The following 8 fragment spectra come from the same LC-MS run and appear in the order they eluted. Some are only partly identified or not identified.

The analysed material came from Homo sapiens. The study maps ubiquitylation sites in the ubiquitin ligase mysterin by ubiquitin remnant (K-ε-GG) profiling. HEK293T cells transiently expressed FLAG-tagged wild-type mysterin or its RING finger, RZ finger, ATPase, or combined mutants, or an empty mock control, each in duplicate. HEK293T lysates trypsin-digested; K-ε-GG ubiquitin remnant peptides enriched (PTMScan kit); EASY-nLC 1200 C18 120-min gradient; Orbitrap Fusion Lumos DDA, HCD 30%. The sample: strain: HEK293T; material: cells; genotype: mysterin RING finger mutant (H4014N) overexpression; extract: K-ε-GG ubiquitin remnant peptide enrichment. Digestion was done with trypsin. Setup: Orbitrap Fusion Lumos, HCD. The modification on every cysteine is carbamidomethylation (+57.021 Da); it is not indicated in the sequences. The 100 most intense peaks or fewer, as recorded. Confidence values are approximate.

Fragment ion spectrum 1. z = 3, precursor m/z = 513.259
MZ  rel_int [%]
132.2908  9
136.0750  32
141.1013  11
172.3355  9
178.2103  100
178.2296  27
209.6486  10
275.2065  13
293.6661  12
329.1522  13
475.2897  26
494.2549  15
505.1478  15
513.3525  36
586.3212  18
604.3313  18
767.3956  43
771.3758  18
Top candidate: K(gg)AAWAEYEAEKK
Confidence in the match: highly likely, 90%
Modified residues: a diglycine remnant of ubiquitin on K1; Chemical formula: C69H104N18O22; Precursor neutral mass: 1536.755 Da
Fragment assignments: 275.21 y2+, 475.29 y4+, 604.33 y5+, 767.40 y6+, 771.38 b6+, 586.32 y5-H2O+, 293.67 y5-H2O++, 136.08 Imm-Y

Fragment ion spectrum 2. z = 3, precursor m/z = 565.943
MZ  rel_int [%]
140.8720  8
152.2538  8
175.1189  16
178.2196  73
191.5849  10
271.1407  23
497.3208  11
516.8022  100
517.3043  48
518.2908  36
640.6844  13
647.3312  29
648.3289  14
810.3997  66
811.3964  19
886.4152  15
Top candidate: VK(gg)ACQGQYETIER
Confidence in the match: highly likely, 90%
Modified residues: a diglycine remnant of ubiquitin on K2; Chemical formula: C70H114N22O25S; Precursor neutral mass: 1694.807 Da
Fragment assignments: 175.12 y1+, 518.29 y4+, 647.33 y5+, 810.40 y6+, 886.42 b7+, 648.33 y5+ isotope, 811.40 y6+ isotope

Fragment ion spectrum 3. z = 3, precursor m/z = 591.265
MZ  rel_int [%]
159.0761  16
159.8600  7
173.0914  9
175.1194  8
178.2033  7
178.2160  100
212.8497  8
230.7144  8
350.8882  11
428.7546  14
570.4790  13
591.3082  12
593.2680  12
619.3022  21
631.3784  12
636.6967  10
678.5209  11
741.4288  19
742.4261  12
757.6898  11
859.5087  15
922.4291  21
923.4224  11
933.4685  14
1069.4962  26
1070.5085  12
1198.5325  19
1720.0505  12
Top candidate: SATADQEFSK(gg)EDMAK
Confidence in the match: highly likely, 85%
Modified residues: a diglycine remnant of ubiquitin on K10; Chemical formula: C72H114N20O30S; Precursor neutral mass: 1770.773 Da
Fragment assignments: 922.43 y7+, 1069.50 y8+, 1198.53 y9+, 159.08 b2+, 1070.51 y8+ isotope

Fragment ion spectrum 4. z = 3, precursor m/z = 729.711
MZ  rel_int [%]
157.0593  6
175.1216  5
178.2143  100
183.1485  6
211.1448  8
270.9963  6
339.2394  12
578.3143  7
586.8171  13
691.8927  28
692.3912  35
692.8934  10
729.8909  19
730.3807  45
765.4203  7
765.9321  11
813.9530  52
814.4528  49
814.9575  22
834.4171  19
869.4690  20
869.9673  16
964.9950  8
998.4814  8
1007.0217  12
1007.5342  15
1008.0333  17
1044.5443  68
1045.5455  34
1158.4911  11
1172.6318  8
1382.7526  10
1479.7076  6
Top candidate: SSGSNQPFPIKPLSESK(gg)NR
Confidence in the match: highly likely, 90%
Modified residues: a diglycine remnant of ubiquitin on K17; Chemical formula: C93H151N29O32; Precursor neutral mass: 2186.111 Da
Fragment assignments: 175.12 y1+, 834.42 y6+, 1044.54 y8+, 1172.63 y9+, 586.82 y9++, 1382.75 y11+, 691.89 y11++, 765.42 y12++, 813.95 y13++, 1007.02 b18++, 578.31 y9-NH3++, 869.47 y14-NH3++, 157.06 b2-H2O+, 998.48 b18-NH3++, 183.15 internal PI-CO, 211.14 internal PI, 339.24 internal PIK, 692.39 y11++ isotope, 692.89 y11++ 2nd isotope, 814.45 y13++ isotope, 814.96 y13++ 2nd isotope, 869.97 y14-NH3++ isotope, 1045.55 y8+ isotope

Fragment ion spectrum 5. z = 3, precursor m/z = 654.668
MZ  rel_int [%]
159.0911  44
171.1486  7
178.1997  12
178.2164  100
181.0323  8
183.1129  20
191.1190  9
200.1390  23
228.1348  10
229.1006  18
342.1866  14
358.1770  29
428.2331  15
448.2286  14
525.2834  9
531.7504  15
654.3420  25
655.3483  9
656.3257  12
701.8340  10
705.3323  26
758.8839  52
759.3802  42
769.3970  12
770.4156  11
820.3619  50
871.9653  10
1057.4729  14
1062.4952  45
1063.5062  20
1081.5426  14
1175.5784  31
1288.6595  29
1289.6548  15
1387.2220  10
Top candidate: QVFAPMLLK(gg)DQEWSR
Confidence in the match: almost certain, 99%
Modified residues: a diglycine remnant of ubiquitin on K9; Chemical formula: C88H136N24O25S; Precursor neutral mass: 1960.982 Da
Fragment assignments: 448.23 y3+, 705.33 y5+, 820.36 y6+, 1062.50 y7+, 531.75 y7++, 1175.58 y8+, 1288.66 y9+, 758.88 y11++, 228.13 b2+, 701.83 y10-NH3++, 358.18 b3-NH3+, 428.23 b4-H2O+, 525.28 b5-H2O+, 656.33 b6-H2O+, 769.40 b7-H2O+, 200.14 a2+, 229.10 internal PM, 342.19 internal PML, 159.09 Imm-W, 759.38 y11++ isotope, 1063.51 y7+ isotope, 1289.65 y9+ isotope

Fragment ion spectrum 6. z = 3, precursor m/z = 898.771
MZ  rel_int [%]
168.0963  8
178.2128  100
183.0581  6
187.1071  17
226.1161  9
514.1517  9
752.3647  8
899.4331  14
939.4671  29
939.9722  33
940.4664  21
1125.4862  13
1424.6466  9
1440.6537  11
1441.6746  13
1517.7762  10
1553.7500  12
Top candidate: DVQETLMPQVLTTLEEDSK(gg)M(ox)TR
Confidence in the match: about even, 60%
Precursor neutral mass: 2693.291 Da
Fragment assignments: 752.36 y5+, 1125.49 y8+, 1440.65 y11+, 1553.75 y12+, 939.47 y15++, 187.11 a2+, 939.97 y15++ isotope, 940.47 y15++ 2nd isotope

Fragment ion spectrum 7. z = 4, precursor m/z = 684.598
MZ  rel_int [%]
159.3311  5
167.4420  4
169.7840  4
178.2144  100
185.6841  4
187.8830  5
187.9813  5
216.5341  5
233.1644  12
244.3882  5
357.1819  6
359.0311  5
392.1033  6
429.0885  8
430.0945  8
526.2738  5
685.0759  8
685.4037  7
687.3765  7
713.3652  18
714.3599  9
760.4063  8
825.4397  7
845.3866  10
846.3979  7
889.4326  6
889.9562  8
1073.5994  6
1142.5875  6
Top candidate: FHNLEGFLEEFADIAKEDQIK(gg)K
Confidence in the match: about even, 40%
Alternative assignments: FHNLEGFLEEFADIAK(gg)EDQIKK (less likely, 10%); FHNLEGFLEEFADIAKEDQIKK(gg) (less likely, 5%)
The fragments leave the site open.
Precursor neutral mass: 2734.363 Da
Fragment assignments, assuming the first: 1073.60 y8+, 760.41 y12++, 845.39 b7+

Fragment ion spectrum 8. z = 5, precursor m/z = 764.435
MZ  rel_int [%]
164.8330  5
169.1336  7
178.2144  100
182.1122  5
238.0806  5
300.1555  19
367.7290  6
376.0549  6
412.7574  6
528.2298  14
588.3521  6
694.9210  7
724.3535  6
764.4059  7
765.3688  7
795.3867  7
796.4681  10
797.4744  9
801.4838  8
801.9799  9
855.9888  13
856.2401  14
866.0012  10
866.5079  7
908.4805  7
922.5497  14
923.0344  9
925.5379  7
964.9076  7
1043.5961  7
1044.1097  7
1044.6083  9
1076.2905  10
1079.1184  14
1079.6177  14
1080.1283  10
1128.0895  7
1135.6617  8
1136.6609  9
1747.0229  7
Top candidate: EGLVPVSEDPVAIK(gg)IAELLENVTLIHKPVSLQPR
Confidence in the match: highly likely, 90%
Modified residues: a diglycine remnant of ubiquitin on K14; Chemical formula: C172H289N45O52; Precursor neutral mass: 3817.139 Da
Fragment assignments: 796.47 y7+, 694.92 y12++, 801.48 y14++, 866.00 y15++, 922.55 y16++, 1043.60 y18++, 1079.12 y19++, 1135.66 y20++, 964.91 y25+++, 300.16 b3+, 1044.61 y9-NH3+, 528.23 internal PVSED, 797.47 y7+ isotope, 801.98 y14++ isotope, 866.51 y15++ isotope, 1079.62 y19++ isotope, 1080.13 y19++ 2nd isotope